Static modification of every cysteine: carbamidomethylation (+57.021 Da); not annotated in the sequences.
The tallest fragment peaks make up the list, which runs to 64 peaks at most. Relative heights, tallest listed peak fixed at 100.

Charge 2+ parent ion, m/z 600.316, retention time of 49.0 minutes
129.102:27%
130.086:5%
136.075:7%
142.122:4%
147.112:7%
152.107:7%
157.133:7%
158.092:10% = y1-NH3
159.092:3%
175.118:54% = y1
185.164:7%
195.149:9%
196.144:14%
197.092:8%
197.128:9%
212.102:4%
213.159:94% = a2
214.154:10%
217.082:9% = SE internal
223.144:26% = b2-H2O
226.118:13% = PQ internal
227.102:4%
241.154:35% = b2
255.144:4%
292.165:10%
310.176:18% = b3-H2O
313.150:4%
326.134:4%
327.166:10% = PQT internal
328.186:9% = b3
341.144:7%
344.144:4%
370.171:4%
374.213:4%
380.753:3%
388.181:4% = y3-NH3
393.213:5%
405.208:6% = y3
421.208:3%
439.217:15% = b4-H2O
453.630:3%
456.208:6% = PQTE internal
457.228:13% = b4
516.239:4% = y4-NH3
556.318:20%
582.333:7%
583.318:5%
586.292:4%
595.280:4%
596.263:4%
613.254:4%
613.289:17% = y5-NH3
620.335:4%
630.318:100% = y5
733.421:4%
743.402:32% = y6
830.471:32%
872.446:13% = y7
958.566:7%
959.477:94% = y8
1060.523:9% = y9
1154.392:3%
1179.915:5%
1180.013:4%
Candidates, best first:
#1 (+26)-ITSEIPQTER (90%)
PTMs: an acetaldehyde adduct on the N-terminus
Calculated mass: 1198.6194 Da
Matched intensity: 67%
Bond coverage: 7 of 9
Protein's organism: Homo sapiens
Precursor neutral mass: 1198.617 Da
Stretches of unproven order: P6-Q7, T8-E9

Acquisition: Biological source: Homo sapiens. Experimental condition: strain: OCI-AML5; material: cells. The peptides come from proteins digested with trypsin. Instrument: Q Exactive HF; fragmentation: HCD.